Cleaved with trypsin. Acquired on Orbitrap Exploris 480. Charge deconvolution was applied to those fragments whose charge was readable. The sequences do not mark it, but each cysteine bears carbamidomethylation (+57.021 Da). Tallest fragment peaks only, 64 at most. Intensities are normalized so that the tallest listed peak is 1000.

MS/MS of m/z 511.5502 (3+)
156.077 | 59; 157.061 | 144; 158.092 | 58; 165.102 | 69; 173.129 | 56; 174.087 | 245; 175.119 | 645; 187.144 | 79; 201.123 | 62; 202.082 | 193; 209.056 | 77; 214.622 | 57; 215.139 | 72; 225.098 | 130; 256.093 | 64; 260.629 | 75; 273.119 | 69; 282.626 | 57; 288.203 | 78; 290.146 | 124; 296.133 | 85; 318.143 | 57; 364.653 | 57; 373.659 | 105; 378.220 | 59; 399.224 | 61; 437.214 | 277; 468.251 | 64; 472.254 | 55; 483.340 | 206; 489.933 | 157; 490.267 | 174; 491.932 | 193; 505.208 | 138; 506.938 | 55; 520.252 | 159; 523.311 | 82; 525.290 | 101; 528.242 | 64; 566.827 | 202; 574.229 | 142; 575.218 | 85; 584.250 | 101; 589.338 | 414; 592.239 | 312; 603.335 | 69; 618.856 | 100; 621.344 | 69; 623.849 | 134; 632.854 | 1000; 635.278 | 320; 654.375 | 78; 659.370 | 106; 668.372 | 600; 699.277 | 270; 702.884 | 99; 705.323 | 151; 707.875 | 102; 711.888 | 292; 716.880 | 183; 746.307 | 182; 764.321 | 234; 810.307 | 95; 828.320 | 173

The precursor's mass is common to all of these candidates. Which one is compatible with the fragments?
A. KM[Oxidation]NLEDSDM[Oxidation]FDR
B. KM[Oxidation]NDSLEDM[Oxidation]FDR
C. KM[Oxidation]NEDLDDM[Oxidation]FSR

Answer: B

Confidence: 0.99
Peaks accounted for: 158.092 y1-NH3; 175.119 y1; 273.119 y2-NH3; 290.146 y2; 437.214 y3; 505.208 b4; 520.252 y4-CH4SO; 528.242 b5-CH4SO; 574.229 b5-H2O; 575.218 b5-NH3; 584.250 y4; 592.239 b5; 635.278 y5-CH4SO; 699.277 y5; 705.323 b6; 764.321 y6-CH4SO; 810.307 y6-H2O; 828.320 y6